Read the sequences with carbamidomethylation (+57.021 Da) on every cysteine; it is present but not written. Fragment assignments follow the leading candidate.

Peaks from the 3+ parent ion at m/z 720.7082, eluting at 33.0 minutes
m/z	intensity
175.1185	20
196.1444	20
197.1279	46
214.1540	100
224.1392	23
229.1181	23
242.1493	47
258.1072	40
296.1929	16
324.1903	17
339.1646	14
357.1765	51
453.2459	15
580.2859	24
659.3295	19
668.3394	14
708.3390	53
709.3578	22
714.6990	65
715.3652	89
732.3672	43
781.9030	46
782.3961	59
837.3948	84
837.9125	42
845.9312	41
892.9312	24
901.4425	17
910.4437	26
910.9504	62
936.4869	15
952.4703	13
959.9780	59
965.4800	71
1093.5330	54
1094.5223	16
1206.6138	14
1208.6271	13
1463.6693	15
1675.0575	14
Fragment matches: [(175.12, "y1"), (214.15, "a2"), (224.14, "b2-H2O"), (229.12, "VE internal"), (242.15, "b2"), (258.11, "EQ internal"), (324.19, "b3-NH3"), (339.16, "VEQ-H2O internal"), (357.18, "VEQ internal"), (580.29, "y4"), (659.33, "y10-NH3++"), (708.34, "y5"), (714.70, "precursor-H2O+++"), (732.37, "y11++"), (781.90, "y12++"), (782.40, "b13-NH3++"), (837.39, "y6"), (845.93, "y13++"), (901.44, "y14-H2O++"), (910.44, "y14++"), (936.49, "b8-H2O"), (959.98, "y15++"), (965.48, "y7"), (1093.53, "y8"), (1206.61, "y9")]
Peptide: QLVEQVEQIQKEQNYQR [99%]
Elemental formula: C92H150N28O32 | Calculated mass: 2159.0971 Da | Error: +2.6 ppm | Backbone bonds with an ion: 12 of 16 | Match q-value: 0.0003 | Protein match: Transmembrane emp24 domain-containing protein 9 (TMED9, Q9BVK6) | Order not shown by the fragments: Q1-L2, E7-Q8, N14-Q16

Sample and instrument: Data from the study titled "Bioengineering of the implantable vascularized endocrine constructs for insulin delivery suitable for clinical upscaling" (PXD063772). Source organism: Homo sapiens. RIPA homogenate; thiourea/urea lysis, acetone precipitation, DTE reduction, iodoacetamide alkylation, trypsin digestion, C18 desalting; label-free nanoLC-ESI-MS/MS on Q Exactive Plus/HF, 90 min C18 gradient, DDA top 15 HCD. Digestion enzyme: trypsin.